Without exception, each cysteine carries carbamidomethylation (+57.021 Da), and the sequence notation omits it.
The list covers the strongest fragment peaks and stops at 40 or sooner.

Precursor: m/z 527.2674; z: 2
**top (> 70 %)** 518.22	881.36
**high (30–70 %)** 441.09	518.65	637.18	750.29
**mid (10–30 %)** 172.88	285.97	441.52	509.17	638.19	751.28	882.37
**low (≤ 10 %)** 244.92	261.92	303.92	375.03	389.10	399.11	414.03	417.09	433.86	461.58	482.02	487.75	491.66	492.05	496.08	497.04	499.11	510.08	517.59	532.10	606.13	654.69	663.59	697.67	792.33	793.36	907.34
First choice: ATMLDFIDK
Probability correct: 99%
Modified residues: none
Calculated mass: 1052.5212 Da
Measured neutral mass: 1052.520 Da
Residues the ladder does not order: none
Peak annotations: 172.88 (b2), 244.92 (y2-NH3), 261.92 (y2), 285.97 (b3-H2O), 303.92 (b3), 375.03 (y3), 389.10 (a4), 399.11 (b4-H2O), 417.09 (b4), 441.09 (y7 2+), 492.05 (y8 2+), 518.22 (prec-H2O 2+), 532.10 (b5), 637.18 (y5), 638.19 (y5 13C), 750.29 (y6), 751.28 (y6 13C), 792.33 (b7), 793.36 (b7 13C), 881.36 (y7), 882.37 (y7 13C), 907.34 (b8)

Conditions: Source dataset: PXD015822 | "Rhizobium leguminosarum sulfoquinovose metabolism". The sample analysed here came from Rhizobium cf. leguminosarum. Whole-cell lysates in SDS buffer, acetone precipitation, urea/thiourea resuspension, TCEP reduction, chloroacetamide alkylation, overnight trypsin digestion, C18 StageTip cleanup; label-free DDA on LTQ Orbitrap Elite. Experimental condition: material: whole cell lysate; treatment: sulfoquinovose. Proteolysis was carried out with trypsin. Acquisition: CID on LTQ Orbitrap Elite. Fragment m/z values are accurate only to about 0.5.